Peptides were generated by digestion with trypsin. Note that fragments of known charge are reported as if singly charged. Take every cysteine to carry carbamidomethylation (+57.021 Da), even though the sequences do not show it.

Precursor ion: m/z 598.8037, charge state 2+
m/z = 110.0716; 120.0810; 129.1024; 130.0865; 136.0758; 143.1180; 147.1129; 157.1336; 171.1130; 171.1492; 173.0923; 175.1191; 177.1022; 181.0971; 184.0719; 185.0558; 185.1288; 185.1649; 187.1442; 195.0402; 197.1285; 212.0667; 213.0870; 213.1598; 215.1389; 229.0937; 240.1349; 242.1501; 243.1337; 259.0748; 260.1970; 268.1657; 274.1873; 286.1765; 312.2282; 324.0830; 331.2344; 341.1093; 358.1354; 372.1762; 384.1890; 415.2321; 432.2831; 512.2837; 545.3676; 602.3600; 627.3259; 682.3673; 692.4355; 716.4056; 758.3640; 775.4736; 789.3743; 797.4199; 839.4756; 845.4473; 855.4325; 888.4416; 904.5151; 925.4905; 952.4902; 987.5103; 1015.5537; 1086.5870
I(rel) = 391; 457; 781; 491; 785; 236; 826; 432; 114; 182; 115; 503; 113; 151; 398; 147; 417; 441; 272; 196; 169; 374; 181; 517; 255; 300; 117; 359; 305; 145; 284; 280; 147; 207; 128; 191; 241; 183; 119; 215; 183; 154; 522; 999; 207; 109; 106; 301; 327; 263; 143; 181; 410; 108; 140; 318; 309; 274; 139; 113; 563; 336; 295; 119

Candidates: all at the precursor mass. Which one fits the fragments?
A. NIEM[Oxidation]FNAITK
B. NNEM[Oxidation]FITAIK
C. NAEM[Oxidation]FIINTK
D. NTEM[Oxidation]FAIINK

The answer is B, NNEM[Oxidation]FITAIK.

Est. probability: 0.99
Peak labels: y1 = 147.1129, y2 = 260.1970, y3 = 331.2344, y4 = 432.2831, y5 = 545.3676, y6 = 692.4355, y7 = 839.4756, b2 = 229.0937, b3 = 358.1354, y1-H2O = 129.1024, y1-NH3 = 130.0865, y7-CH4SO = 775.4736, y8-CH4SO = 904.5151, b2-NH3 = 212.0667, b3-NH3 = 341.1093, int ITA-H2O = 268.1657, int ITA = 286.1765, F immonium = 120.0810